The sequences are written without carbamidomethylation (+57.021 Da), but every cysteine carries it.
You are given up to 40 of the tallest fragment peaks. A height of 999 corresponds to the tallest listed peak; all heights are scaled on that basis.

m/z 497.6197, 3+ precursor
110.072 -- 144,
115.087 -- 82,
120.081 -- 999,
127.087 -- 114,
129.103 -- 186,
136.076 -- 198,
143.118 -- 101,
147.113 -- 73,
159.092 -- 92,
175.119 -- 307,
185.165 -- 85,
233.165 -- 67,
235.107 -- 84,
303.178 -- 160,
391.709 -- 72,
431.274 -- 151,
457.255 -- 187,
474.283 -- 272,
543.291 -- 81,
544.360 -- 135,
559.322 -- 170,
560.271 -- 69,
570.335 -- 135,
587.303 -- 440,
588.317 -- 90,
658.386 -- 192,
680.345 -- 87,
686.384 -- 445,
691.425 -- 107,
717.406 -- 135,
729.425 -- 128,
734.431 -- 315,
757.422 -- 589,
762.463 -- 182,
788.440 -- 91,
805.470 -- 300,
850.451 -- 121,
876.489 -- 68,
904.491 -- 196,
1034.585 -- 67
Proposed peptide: SRETLVAFLK[+43.0058]QR 0.90
Molecular formula: C65H111N21O19
Intensity explained: 59%
Backbone bonds with an ion: 6 of 11
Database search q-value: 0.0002
From protein: FkbM family methyltransferase (HWQ14_13505, A0A7H8UFA6)
Species: Enterobacter cloacae
Residues whose order the peaks leave open: S1-V6
Annotation:
110.072 -- 144 "none",
115.087 -- 82 "none",
120.081 -- 999 "immonium F",
127.087 -- 114 "none",
129.103 -- 186 "none",
136.076 -- 198 "none",
143.118 -- 101 "none",
147.113 -- 73 "none",
159.092 -- 92 "none",
175.119 -- 307 "y1",
185.165 -- 85 "none",
233.165 -- 67 "none",
235.107 -- 84 "none",
303.178 -- 160 "y2",
391.709 -- 72 "none",
431.274 -- 151 "none",
457.255 -- 187 "y3-NH3",
474.283 -- 272 "y3",
543.291 -- 81 "none",
544.360 -- 135 "none",
559.322 -- 170 "none",
560.271 -- 69 "none",
570.335 -- 135 "y4-NH3",
587.303 -- 440 "none",
588.317 -- 90 "none",
658.386 -- 192 "a6",
680.345 -- 87 "none",
686.384 -- 445 "b6",
691.425 -- 107 "none",
717.406 -- 135 "y5-NH3",
729.425 -- 128 "a7",
734.431 -- 315 "y5",
757.422 -- 589 "b7",
762.463 -- 182 "none",
788.440 -- 91 "y6-NH3",
805.470 -- 300 "y6",
850.451 -- 121 "none",
876.489 -- 68 "none",
904.491 -- 196 "b8",
1034.585 -- 67 "none"

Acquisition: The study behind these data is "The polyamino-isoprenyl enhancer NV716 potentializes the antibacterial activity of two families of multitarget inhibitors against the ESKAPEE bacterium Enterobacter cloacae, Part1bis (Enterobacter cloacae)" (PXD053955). The sample was prepared from Enterobacter cloacae. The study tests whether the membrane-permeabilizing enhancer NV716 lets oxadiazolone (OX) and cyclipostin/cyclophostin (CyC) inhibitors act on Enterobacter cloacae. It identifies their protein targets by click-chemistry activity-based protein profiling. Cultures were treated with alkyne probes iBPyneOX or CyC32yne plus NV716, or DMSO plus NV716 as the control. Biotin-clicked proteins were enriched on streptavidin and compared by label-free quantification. Enzyme used for proteolysis: trypsin. The instrument used was Q Exactive Plus. The peak lists were processed by MaxQuant, which moves fragments of known charge to their 1+ m/z.